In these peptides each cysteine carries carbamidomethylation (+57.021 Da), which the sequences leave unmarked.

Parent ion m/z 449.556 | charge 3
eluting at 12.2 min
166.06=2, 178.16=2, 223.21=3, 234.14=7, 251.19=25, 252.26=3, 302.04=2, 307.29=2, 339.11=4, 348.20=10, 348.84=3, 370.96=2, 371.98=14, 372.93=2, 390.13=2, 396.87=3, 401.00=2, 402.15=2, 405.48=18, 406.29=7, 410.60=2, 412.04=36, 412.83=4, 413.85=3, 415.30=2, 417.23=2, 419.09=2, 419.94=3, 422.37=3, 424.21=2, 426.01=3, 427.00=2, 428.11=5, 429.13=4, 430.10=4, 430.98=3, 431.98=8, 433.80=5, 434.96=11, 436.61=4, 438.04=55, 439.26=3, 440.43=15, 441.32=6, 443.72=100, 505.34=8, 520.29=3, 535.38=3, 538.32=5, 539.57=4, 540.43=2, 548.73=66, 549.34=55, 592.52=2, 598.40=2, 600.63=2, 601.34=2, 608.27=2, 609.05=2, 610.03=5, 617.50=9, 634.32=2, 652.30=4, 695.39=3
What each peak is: {"223.21": "a2", "251.19": "b2", "348.20": "y5++", "405.48": "y6++", "412.04": "y10+++", "434.96": "y3", "443.72": "precursor-H2O+++", "538.32": "b5", "548.73": "y9++", "617.50": "y10++", "652.30": "b6", "695.39": "y5"}
Rank 1: LHSAENPYKCK
ID confidence: 85%
Runners-up: LHSGEKPYQCK (confidence 15%)
Modifications: only the fixed ones | Calculated mass: 1345.6449 Da | Intensity explained: 50% | Bond coverage: 5 of 10 | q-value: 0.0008 | Measured neutral mass: 1345.646 Da | Order not shown by the fragments: S3-E5, P7-Y8, K9-K11

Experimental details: Data were collected with CID fragmentation on Orbitrap Fusion ETD. Fragment masses are of low resolution, good to about 0.5 m/z. No biological sample was used; the peptides were synthesised.